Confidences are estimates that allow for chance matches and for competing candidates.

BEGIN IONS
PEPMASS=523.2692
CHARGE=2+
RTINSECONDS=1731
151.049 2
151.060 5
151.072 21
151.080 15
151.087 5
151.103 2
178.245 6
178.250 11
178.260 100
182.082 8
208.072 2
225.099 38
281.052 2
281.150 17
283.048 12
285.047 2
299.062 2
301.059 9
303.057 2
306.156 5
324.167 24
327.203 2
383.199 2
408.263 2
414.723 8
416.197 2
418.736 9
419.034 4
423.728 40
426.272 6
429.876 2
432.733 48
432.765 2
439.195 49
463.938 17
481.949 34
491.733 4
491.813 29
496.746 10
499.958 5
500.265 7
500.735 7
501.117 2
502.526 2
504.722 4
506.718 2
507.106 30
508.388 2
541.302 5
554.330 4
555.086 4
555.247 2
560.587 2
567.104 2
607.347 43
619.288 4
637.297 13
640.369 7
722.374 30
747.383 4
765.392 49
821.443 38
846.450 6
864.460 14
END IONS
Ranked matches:
1. SHVDPTKVY (0.99)
PTMs: none; Molecular formula: C47H72N12O15; Explained intensity: 52%; Bond coverage: 6 of 8; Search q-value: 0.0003; Taxon: Homo sapiens; Residues whose order the peaks leave open: S1-H2, P5-T6
Fragment ions:
182.082 → y1 +Y
281.150 → y2 +V
607.347 → y5 +PTK
722.374 → y6 +D
821.443 → y7 +V
225.099 → b2 +SH
324.167 → b3 +V
439.195 → b4 +D
637.297 → b6 +PT
765.392 → b7 +K
383.199 → b7++
864.460 → b8 +V
432.733 → b8++
306.156 → b3-H2O
619.288 → b6-H2O
747.383 → b7-H2O
846.450 → b8-H2O
423.728 → b8-H2O++
327.203 → int. PTK
426.272 → int. PTKV

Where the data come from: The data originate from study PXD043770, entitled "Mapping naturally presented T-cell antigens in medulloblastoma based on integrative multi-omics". Species of origin: Homo sapiens. Sample conditions: material: brain tumor tissue; clinical group: medulloblastoma; extract: HLA class I immunoprecipitation (W6/32). These peptides were analyzed without prior protease digestion. Note that the data were acquired on Orbitrap Fusion Lumos with CID fragmentation.